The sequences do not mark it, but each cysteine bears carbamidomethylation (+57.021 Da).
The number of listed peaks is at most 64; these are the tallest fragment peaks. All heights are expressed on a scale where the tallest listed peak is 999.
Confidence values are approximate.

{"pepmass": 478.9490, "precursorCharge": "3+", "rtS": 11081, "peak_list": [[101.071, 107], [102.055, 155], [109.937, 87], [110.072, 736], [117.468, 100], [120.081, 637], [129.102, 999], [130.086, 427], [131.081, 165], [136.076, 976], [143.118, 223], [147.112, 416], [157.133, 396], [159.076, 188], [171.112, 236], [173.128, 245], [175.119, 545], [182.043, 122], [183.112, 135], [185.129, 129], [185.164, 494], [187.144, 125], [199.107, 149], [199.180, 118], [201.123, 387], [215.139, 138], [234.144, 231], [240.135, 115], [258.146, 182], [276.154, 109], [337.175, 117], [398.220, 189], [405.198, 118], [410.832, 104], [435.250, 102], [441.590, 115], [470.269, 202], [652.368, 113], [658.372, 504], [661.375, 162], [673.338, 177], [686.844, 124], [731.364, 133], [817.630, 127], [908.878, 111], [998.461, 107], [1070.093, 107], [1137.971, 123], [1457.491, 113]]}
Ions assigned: imm. H at 110.072 | y1-H2O at 129.102 | y1-NH3 at 130.086 | a2 at 143.118 | y1 at 147.112 | b2 at 171.112 | y4-NH3++ at 215.139 | y2 at 234.144 | b3-H2O at 240.135 | b3 at 258.146 | y7++ at 398.220 | y13-H2O++ at 652.368 | y6 at 658.372 | y13++ at 661.375
Top hit: IGSLGVLHPDVISK
Reliability: 99%
Other contenders: -
Elemental formula: C65H111N17O19 | Mass error: +0.7 ppm | Matched intensity: 39% | Bond coverage: 7 of 13 | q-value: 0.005 | Residues the ladder does not order: L4-L7, P9-I12

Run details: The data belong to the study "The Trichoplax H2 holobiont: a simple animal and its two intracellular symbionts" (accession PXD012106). Source species: Trichoplax sp. H2. Sample details: material: whole animals. The protease used was trypsin. Instrument = Q Exactive; fragmentation = HCD.